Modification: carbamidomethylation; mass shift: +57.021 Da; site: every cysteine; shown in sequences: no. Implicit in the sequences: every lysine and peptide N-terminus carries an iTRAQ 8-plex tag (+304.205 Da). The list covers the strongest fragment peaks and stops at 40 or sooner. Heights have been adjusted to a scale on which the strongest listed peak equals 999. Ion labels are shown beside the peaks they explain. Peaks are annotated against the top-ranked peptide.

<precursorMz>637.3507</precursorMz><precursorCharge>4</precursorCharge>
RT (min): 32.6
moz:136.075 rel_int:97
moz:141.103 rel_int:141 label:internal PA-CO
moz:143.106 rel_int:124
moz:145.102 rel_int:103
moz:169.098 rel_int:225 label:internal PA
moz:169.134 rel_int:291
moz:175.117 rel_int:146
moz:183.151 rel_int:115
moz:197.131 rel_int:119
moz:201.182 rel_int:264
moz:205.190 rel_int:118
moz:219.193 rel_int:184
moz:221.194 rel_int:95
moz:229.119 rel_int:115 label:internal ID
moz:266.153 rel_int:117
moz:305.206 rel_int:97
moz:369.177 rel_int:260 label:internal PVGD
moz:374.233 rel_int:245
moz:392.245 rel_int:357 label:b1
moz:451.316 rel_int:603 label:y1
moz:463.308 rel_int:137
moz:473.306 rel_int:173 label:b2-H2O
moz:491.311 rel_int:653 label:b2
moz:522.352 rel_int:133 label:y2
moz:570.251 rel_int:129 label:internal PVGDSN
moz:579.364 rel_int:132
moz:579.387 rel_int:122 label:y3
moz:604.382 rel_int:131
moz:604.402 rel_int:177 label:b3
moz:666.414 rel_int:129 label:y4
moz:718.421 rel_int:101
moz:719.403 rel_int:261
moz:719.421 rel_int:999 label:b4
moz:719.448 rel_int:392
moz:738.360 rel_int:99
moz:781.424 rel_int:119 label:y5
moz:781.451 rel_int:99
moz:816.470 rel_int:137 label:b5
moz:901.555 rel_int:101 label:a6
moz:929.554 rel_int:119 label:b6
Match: SVIDPIPAPVGDSNVDSGAK 99%
PTMs: only the fixed ones | Mass error: -4.4 ppm | Matched intensity: 57% | Bond coverage: 11 of 19 | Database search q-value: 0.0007

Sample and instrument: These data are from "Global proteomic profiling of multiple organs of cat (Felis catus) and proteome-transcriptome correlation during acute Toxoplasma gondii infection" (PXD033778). Organism: Felis catus. Sample details: time: 7 days post-infection. Digested with trypsin. Tandem mass spectra were obtained on TripleTOF 5600.